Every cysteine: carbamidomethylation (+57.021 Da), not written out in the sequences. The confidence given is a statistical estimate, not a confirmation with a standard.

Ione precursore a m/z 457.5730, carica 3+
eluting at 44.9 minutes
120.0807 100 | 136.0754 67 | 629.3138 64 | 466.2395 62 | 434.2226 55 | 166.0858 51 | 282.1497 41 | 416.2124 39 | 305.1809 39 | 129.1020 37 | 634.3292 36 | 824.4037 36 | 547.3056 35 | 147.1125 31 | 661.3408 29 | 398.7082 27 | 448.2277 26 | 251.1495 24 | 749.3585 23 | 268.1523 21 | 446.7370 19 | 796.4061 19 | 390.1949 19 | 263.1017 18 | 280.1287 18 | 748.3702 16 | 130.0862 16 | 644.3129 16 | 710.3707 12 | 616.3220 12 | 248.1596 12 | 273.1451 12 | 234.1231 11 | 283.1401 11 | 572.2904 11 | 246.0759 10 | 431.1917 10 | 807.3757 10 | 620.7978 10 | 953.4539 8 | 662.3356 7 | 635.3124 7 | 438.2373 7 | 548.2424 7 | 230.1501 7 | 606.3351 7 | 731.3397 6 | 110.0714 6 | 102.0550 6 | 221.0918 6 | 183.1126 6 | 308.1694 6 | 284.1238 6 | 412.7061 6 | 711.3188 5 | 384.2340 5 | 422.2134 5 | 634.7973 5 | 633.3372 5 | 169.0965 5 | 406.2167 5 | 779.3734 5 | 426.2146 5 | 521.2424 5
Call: LNRYNYIEGTK
Probability: 90%
Runners-up: LNRNYYIEGTK 10%
Modified residues: none | Molecular formula: C61H95N17O19 | Mass error: -1.3 ppm | Cleavages seen: 9 of 10 | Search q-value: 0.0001 | Protein match: Cytosolic non-specific dipeptidase (CNDP2, Q96KP4) | Position in protein: 451-461 | Precursor neutral mass: 1369.697 Da | Order not shown by the fragments: Y4-N5
Peak identities (first sequence): 147.1125 [y1]; 248.1596 [y2]; 305.1809 [y3]; 434.2226 [y4]; 710.3707 [y6]; 572.2904 [y9²⁺]; 629.3138 [y10²⁺]; 384.2340 [b3]; 661.3408 [b5]; 824.4037 [b6]; 412.7061 [b6²⁺]; 129.1020 [y1-H2O]; 130.0862 [y1-NH3]; 230.1501 [y2-H2O]; 416.2124 [y4-H2O]; 620.7978 [y10-NH3²⁺]; 644.3129 [b5-NH3]; 807.3757 [b6-NH3]; 796.4061 [a6]; 102.0550 [immonium E]; 136.0754 [immonium Y]

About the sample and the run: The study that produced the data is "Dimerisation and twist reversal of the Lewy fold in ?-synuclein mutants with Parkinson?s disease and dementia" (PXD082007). Source species: Homo sapiens. Digestion: trypsin. Fragment ions were generated by HCD.